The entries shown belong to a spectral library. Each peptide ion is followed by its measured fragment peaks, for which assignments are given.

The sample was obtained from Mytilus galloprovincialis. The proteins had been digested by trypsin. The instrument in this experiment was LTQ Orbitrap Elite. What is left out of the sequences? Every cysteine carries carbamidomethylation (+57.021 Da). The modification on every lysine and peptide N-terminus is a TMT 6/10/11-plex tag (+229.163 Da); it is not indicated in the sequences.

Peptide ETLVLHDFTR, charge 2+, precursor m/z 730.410
  110.071; I=57 (immonium H)
  158.093; I=10 (y1-NH3+)
  175.119; I=48 (y1+)
  188.160; I=10
  230.171; I=98 (whole tag)
  244.166; I=12
  247.129; I=10
  251.150; I=20
  251.248; I=66
  253.093; I=31
  253.242; I=71
  253.254; I=64
  257.255; I=100
  257.268; I=73
  259.140; I=13 (y2-NH3+)
  259.262; I=92
  259.274; I=84
  261.269; I=89
  331.219; I=18 (a1+)
  344.182; I=27
  350.219; I=10 (int. VLH)
  358.229; I=13
  359.213; I=15 (b1+)
  366.177; I=15 (int. LHD)
  388.241; I=12
  423.236; I=50 (y3+)
  460.261; I=32 (b2+)
  519.280; I=10
  538.264; I=10 (y4+)
  545.349; I=14 (a3+)
  573.345; I=56 (b3+)
  590.316; I=16
  644.418; I=13 (a4+)
  658.293; I=13 (y5-NH3+)
  672.414; I=66 (b4+)
  675.320; I=13 (y5+)
  785.498; I=41 (b5+)
  1101.600; I=19 (y9+)
  1301.679; I=40
  1304.694; I=31
Probability: 99%

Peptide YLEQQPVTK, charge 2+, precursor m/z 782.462
  136.076; I=4 (immonium Y)
  173.149; I=4
  176.159; I=4
  186.152; I=4
  188.159; I=5
  230.170; I=100 (whole tag)
  243.133; I=4
  251.247; I=66
  253.242; I=48
  253.254; I=52
  257.255; I=72
  257.267; I=55
  259.262; I=71
  261.268; I=59
  319.198; I=4
  365.238; I=15 (a1+)
  376.276; I=15 (y1+)
  393.234; I=38 (b1+)
  477.323; I=31 (y2+)
  479.187; I=6
  506.318; I=20 (b2+)
  519.329; I=3
  576.393; I=4 (y3+)
  607.363; I=8 (a3+)
  635.359; I=38 (b3+)
  652.385; I=5
  673.445; I=51 (y4+)
  698.810; I=3
  735.419; I=9 (a4+)
  763.417; I=26 (b4+)
  780.441; I=9
  784.476; I=7 (y5-NH3+)
  863.477; I=13 (a5+)
  891.477; I=23 (b5+)
  912.534; I=5 (y6-NH3+)
  929.554; I=4 (y6+)
  1200.221; I=3
  1315.449; I=4
  1399.302; I=4
  1474.170; I=6
Probability: 99%

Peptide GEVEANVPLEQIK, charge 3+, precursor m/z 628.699
  102.055; I=4 (immonium E)
  175.119; I=3
  183.149; I=34 (int. PL-CO)
  186.087; I=4 (int. AN)
  197.129; I=3 (int. VP)
  211.144; I=17 (int. PL)
  230.170; I=21 (whole tag)
  251.247; I=12
  255.248; I=14
  255.260; I=10
  259.261; I=9
  259.274; I=55
  340.187; I=10 (int. PLE)
  371.193; I=3 (int. LEQ)
  376.275; I=44 (y1+)
  388.239; I=5 (a2+)
  402.220; I=3
  416.235; I=26 (b2+)
  468.245; I=6 (int. PLEQ)
  487.307; I=9 (a3+)
  489.360; I=29 (y2+)
  515.302; I=31 (b3+)
  575.399; I=6
  599.408; I=4 (y3-H2O+)
  600.390; I=8 (y3-NH3+)
  616.350; I=14 (a4+)
  617.418; I=18 (y3+)
  644.345; I=74 (b4+)
  687.388; I=12 (a5+)
  715.382; I=61 (b5+)
  728.449; I=5 (y4-H2O+)
  746.461; I=28 (y4+)
  784.399; I=7
  801.430; I=25 (a6+)
  829.425; I=100 (b6+)
  859.545; I=13 (y5+)
  883.467; I=3
  900.498; I=11 (a7+)
  928.495; I=22 (b7+)
  956.596; I=27 (y6+)
Probability: 99%

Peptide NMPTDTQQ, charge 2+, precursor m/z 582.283
  101.071; I=11 (immonium Q)
  104.053; I=7 (immonium M)
  147.077; I=28 (y1+)
  173.150; I=5
  175.119; I=11
  188.160; I=6
  223.073; I=5
  229.082; I=9
  230.114; I=5 (int. TQ)
  230.170; I=54 (whole tag)
  240.098; I=7
  241.082; I=21
  251.248; I=32
  253.242; I=27
  253.254; I=60
  257.125; I=17 (y2-H2O+)
  257.255; I=41
  257.268; I=40
  258.108; I=14 (y2-NH3+)
  259.262; I=44
  259.274; I=48
  261.269; I=51
  298.104; I=6
  314.135; I=5 (int. PTD)
  316.218; I=14 (a1+)
  344.213; I=96 (b1+)
  359.214; I=6
  447.259; I=43 (a2+)
  475.254; I=100 (b2+)
  490.320; I=6
  645.359; I=10 (a4+)
  655.346; I=7 (b4-H2O+)
  673.354; I=12 (b4+)
  690.388; I=6
  716.394; I=8
  788.381; I=52 (b5+)
  861.433; I=6
  871.420; I=8 (b6-H2O+)
  1005.559; I=9
  1017.482; I=12 (b7+)
Probability: 98%

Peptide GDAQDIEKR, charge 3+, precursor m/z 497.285
  175.119; I=36 (y1+)
  230.170; I=63 (whole tag)
  244.093; I=7
  253.242; I=91
  253.255; I=90
  255.249; I=79
  255.261; I=88
  257.268; I=88
  259.274; I=94
  261.269; I=100
  375.250; I=7
  402.219; I=41 (b2+)
  433.297; I=9
  473.256; I=27 (b3+)
  490.283; I=19
  515.350; I=13 (y2-NH3+)
  532.376; I=20 (y2+)
  601.315; I=17 (b4+)
  616.377; I=10
  619.391; I=9
  626.381; I=7
  644.397; I=17 (y3-NH3+)
  666.360; I=12
  716.342; I=70 (b5+)
  774.504; I=27 (y4+)
  835.461; I=8
  837.465; I=8
  838.469; I=15
  872.502; I=6 (y5-NH3+)
  931.500; I=9
  958.461; I=7 (b7+)
  1088.626; I=21 (y7+)
  1157.551; I=7
  1162.571; I=7
  1173.589; I=9
  1175.584; I=26
  1179.605; I=14
  1260.675; I=10
  1332.710; I=30
  1334.719; I=10
Probability: 99%

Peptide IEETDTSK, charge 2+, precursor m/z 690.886
  173.150; I=5
  175.119; I=7
  176.160; I=5
  186.153; I=6
  188.160; I=7
  229.168; I=4
  230.170; I=100 (whole tag)
  253.241; I=55
  253.254; I=48
  255.248; I=59
  255.261; I=63
  259.262; I=81
  259.274; I=81
  261.268; I=82
  315.259; I=16 (a1+)
  343.254; I=13 (b1+)
  376.275; I=18 (y1+)
  463.308; I=12 (y2+)
  472.297; I=8 (b2+)
  564.355; I=15 (y3+)
  601.338; I=8 (b3+)
  658.361; I=6
  679.380; I=5 (y4+)
  722.386; I=6
  754.221; I=4
  780.426; I=5 (y5+)
  817.413; I=16 (b5+)
  918.462; I=4 (b6+)
  1030.685; I=4
  1038.513; I=7 (y7+)
  1092.407; I=4
  1141.550; I=6
  1151.591; I=4
  1196.336; I=5
  1201.033; I=4
  1222.620; I=23
  1224.631; I=28
  1227.632; I=6
  1329.111; I=4
  1379.749; I=9
Probability: 99%